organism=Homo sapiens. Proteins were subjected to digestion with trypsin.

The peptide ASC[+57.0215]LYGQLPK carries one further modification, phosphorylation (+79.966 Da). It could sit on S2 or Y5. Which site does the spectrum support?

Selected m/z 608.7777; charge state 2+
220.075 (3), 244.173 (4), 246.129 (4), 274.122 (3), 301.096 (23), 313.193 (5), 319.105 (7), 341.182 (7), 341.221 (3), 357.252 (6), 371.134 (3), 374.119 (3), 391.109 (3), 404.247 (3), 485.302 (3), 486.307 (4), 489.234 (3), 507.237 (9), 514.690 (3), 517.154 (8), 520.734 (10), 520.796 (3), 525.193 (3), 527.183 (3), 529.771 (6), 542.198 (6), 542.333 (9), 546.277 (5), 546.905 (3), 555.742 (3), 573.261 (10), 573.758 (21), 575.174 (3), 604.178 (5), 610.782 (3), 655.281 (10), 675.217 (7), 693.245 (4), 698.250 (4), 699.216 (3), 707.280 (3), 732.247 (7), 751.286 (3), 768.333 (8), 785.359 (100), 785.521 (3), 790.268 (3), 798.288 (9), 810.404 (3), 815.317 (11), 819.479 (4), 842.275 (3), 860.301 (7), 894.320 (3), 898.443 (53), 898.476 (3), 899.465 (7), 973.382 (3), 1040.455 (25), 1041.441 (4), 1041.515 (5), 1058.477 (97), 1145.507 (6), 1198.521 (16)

Site assignment: Y5 (ASC[+57.0215]LY[+79.9663]GQLPK). It is Y5, and not S2, that fits y6+ at 785.359, y7+ at 898.443 and y8+ at 1058.477.

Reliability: 99%
Labelled peaks: 785.359 [y6+], 1058.477 [y8+], 898.443 [y7+], 301.096 [b3-H2O+], 573.261 [y9++], 542.333 [y5+], 768.333 [y6-NH3+], 517.154 [int. C[+57.0215]LY[+79.9663]], 319.105 [b3+], 860.301 [b7+], 675.217 [b5+], 732.247 [b6+], 542.198 [int. LY[+79.9663]GQ], 1145.507 [y9+], 357.252 [y3+], 1041.441 [y8-NH3+], 246.129 [int. C[+57.0215]L-CO], 973.382 [b8+], 842.275 [b7-H2O+], 274.122 [int. C[+57.0215]L], 485.302 [y4+]